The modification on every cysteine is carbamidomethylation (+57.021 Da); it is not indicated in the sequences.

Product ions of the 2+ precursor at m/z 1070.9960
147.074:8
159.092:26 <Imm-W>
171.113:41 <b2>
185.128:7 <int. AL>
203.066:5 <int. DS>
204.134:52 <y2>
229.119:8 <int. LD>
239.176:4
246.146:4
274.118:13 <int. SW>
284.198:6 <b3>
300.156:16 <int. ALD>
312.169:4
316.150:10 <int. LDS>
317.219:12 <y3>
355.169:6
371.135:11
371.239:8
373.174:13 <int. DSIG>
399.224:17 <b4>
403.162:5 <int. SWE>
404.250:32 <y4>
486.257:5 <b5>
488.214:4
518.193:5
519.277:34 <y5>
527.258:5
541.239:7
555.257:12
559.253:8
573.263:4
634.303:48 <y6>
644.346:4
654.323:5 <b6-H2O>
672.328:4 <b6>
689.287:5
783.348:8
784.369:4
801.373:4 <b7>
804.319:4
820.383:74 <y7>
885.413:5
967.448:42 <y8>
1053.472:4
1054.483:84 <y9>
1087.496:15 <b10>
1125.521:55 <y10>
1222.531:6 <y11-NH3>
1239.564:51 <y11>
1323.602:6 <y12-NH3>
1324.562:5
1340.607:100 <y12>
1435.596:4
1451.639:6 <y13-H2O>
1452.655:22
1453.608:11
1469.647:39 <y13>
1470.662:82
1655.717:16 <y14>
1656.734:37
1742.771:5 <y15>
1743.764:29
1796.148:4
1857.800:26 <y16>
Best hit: VALDSWETNASFWDDSIGK
How sure: almost certain
PTMs: none
Molecular formula: C96H137N23O33
Mass error: +1.2 ppm
Matched intensity: 74%
Source protein: Methyltransferase type 11 domain-containing protein (SMACR_08982, A0A8S9A213)
Order taken from the database: V1-A2, G18-K19

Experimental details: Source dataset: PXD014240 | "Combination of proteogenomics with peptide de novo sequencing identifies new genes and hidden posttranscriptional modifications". Material from Sordaria macrospora was analysed. Experimental condition: strain: R19027 (wild type); genotype: wild type; genome: PRJNA391581; material: mycelium; time: 7 days; medium: BMM liquid medium; method: trypsin digestion, pH 8. Protease for the digest: trypsin.